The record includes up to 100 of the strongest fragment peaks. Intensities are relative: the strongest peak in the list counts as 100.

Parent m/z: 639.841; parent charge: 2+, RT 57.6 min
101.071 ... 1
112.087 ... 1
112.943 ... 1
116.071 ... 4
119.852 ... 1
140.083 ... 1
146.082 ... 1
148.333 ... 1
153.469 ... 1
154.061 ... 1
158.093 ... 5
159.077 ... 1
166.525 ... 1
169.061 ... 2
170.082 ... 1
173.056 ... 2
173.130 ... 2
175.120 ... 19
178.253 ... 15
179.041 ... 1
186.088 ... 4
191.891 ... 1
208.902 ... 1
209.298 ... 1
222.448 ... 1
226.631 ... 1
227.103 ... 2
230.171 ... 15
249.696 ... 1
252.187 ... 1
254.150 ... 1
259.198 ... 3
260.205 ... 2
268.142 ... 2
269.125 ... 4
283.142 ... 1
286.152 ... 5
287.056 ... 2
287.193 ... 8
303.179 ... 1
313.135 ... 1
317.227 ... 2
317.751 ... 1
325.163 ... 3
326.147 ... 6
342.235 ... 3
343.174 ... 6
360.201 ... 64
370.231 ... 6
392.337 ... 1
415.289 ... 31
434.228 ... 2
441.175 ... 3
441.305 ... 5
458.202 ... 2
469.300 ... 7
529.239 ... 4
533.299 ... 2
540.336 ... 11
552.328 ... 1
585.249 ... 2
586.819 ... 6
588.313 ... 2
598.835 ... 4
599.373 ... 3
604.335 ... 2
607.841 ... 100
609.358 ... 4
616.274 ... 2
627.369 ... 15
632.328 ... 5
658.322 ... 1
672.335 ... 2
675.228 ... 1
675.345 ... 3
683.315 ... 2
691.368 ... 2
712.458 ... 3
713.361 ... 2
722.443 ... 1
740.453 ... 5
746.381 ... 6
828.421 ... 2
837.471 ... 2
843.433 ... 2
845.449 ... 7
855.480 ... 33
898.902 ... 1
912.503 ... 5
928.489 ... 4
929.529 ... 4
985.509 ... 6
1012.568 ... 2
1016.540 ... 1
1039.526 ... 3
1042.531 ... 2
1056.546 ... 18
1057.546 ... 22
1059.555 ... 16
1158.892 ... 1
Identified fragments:
175.120  y1
303.179  y2
360.201  y3
588.313  y5
675.345  y6
746.381  y7
845.449  y8
287.193  b1
434.228  b2
533.299  b3
604.335  b4
691.368  b5
158.093  y1-NH3
286.152  y2-NH3
343.174  y3-NH3
458.202  y4-NH3
658.322  y6-NH3
828.421  y8-NH3
928.489  y9-CH4SO
370.231  b2-CH4SO
469.300  b3-CH4SO
540.336  b4-CH4SO
627.369  b5-CH4SO
740.453  b6-CH4SO
855.480  b7-CH4SO
912.503  b8-CH4SO
259.198  a1
607.841  precursor-CH4SO²⁺
101.071  immonium Q
112.087  immonium R-NH3
230.171  cleaved tag
Best candidate: (tmt)-GM(ox)VASLDGQR (secure, 99%)
Molecular formula: C49[13C]4H92N15[15N]O18S | Cleavages seen: 8 of 9 | Source protein: Porphobilinogen deaminase (hemC, B8G2M2) | Residues: 259-268 | Neutral mass: 1277.667 Da

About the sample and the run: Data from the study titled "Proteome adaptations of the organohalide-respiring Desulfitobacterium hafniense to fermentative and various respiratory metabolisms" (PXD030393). Sample source (organism): Desulfitobacterium hafniense DCB-2. Sample details: strain: DCB-2; material: cells; extract: OFF-Gel peptide fraction; fraction: 04. Digestion protease: trypsin. MS2 spectra: HCD, acquired on Orbitrap Fusion Lumos.